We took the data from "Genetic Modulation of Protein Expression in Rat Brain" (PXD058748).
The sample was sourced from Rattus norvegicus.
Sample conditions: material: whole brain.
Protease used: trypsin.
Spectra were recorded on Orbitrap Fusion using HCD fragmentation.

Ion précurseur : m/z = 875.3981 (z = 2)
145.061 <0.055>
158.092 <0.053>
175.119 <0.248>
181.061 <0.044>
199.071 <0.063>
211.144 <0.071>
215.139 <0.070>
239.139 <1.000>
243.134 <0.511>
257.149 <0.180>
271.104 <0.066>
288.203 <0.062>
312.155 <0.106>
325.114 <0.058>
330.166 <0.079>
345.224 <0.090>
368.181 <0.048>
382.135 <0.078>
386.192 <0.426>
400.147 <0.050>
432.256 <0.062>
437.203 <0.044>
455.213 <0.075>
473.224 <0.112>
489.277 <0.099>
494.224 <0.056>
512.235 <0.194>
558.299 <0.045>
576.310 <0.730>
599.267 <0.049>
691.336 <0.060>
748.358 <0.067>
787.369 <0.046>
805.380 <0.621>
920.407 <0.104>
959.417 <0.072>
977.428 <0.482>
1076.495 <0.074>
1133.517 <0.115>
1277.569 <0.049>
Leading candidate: [Acetyl]-TLESGSGVGDGGDSGSGLR 99%
Monoisotopic mass: 1748.7813 Da
Share of listed intensity explained: 92%
Backbone bonds with an ion: 16 of 18
Source protein: 55 kDa erythrocyte membrane protein (Mpp1, Q6F6B2)
Location: 2-20
Organism: Rattus norvegicus
Observed mass: 1748.782 Da
Residues the ladder does not order: T1-L2, G5-S6
Marked peaks:
175.119: y1
288.203: y2
345.224: y3
432.256: y4
489.277: y5
576.310: y6
691.336: y7
748.358: y8
805.380: y9
920.407: y10
977.428: y11
1076.495: y12
1133.517: y13
1277.569: y15
257.149: b2
386.192: b3
473.224: b4
158.092: y1-NH3
558.299: y6-H2O
787.369: y9-H2O
959.417: y11-H2O
239.139: b2-H2O
368.181: b3-H2O
455.213: b4-H2O
512.235: b5-H2O
599.267: b6-H2O
145.061: int. SG
215.139: int. LE-CO
243.134: int. LE
312.155: int. LES-H2O
330.166: int. LES